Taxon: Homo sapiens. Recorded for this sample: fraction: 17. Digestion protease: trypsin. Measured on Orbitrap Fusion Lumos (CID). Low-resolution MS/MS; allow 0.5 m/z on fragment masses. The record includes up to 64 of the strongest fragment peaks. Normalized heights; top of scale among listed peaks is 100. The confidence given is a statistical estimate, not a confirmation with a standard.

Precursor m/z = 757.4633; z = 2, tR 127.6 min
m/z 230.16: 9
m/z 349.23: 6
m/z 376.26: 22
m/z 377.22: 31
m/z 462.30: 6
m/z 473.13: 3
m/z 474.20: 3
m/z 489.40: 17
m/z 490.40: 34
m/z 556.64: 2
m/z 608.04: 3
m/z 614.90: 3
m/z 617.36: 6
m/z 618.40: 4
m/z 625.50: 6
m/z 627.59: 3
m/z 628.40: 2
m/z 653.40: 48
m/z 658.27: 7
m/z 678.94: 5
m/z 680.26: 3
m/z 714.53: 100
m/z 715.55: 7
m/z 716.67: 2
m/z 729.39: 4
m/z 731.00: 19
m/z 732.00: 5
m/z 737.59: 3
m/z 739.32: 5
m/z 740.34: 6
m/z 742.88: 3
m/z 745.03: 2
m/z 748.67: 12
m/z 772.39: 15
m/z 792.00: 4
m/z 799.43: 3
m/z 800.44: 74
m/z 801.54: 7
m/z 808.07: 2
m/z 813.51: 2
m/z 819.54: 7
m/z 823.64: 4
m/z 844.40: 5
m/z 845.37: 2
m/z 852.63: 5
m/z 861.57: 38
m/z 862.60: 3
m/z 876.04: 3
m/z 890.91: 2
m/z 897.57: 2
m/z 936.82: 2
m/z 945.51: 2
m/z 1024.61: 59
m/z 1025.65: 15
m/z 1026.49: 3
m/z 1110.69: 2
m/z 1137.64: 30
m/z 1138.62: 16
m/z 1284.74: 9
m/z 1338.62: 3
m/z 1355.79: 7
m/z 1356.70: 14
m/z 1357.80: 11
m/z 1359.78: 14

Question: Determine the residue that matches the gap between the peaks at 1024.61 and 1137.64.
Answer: It works out to 113.03, which fits leucine or isoleucine (L/I) (residue mass 113.08).

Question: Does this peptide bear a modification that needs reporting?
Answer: Yes, the following: a TMT 6/10/11-plex tag on the N-terminus and a TMT 6/10/11-plex tag on K8.

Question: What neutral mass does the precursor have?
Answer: The neutral mass is 1512.912 Da, from (m/z − 1.00728) × 2.

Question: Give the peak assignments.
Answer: 714.53 [y4]; 800.44 [b4]; 1024.61 [y6]; 653.40 [b3]; 861.57 [y5]; 490.40 [b2]; 377.22 [b1]; 1137.64 [y7]; 376.26 [y1]; 489.40 [y2]; 772.39 [a4]; 748.67 [precursor-H2O++]; 801.54 [b4 iso1]; 715.55 [y4 iso1]; 625.50 [a3]; 349.23 [a1]; 617.36 [y3]; 462.30 [a2]; 862.60 [y5 iso1]; 897.57 [b5]; 1110.69 [a7]

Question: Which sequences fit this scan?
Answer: [+229.1629]-FIYFPQIK[+229.1629], probability 99%

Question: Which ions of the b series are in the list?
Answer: b1, b2, b3, b4 and b5.

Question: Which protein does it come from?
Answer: Abasic site processing protein HMCES (HMCES, Q96FZ2), residues 141 to 148.

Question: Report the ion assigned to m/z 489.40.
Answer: What appears at m/z 489.40 is y2, namely the last 2 residues (IK), charge 1+.